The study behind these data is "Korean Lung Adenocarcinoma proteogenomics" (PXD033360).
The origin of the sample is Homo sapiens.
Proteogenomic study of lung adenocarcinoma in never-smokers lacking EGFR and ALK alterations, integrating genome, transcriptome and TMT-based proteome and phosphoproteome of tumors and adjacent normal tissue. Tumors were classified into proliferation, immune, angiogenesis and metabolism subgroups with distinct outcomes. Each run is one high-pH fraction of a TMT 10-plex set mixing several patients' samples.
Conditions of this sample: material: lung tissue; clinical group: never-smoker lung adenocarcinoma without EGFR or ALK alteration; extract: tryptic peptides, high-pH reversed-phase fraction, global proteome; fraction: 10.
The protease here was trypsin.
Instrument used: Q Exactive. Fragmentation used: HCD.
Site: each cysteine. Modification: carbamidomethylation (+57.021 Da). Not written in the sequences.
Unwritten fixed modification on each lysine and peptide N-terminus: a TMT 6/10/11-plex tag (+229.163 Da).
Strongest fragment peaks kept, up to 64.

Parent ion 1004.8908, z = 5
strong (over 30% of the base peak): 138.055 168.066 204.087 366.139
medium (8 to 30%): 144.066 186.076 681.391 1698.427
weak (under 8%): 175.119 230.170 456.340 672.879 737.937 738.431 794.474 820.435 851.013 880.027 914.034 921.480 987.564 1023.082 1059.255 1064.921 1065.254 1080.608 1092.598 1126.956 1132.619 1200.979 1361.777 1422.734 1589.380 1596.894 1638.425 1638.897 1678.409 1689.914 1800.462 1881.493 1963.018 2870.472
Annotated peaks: 175.119 y1 +R, 820.435 y7, 921.480 y8 +T, 1361.777 b10, 681.391 b10++, 737.937 b11++ +L, 794.474 b12++ +L, 851.013 b13++ +L, 987.564 b16++ +GSE, 1023.082 b17++ +A, 672.879 b10-NH3++, 914.034 b15-H2O++, 138.055 oxonium HexNAc fragment, 144.066 oxonium HexNAc fragment, 168.066 oxonium HexNAc-2H2O, 186.076 oxonium HexNAc-H2O, 204.087 oxonium HexNAc, 366.139 oxonium HexHexNAc, 1064.921 Y0+++, 1132.619 Y1+++, 1596.894 Y0++, 1698.427 Y1++, 230.170 whole tag, 1065.254 Y0+++ 13C
Leading candidate: LSLHRPALEDLLLGSEAN(HexNAc5Hex5)LTCTLTGLR as its M+2 isotope
Posterior probability: 0.90
Formula: C206[13C]4H354N43[15N]O93S
Theoretical neutral mass: 5017.4149 Da
Cleavages seen: 9 of 26
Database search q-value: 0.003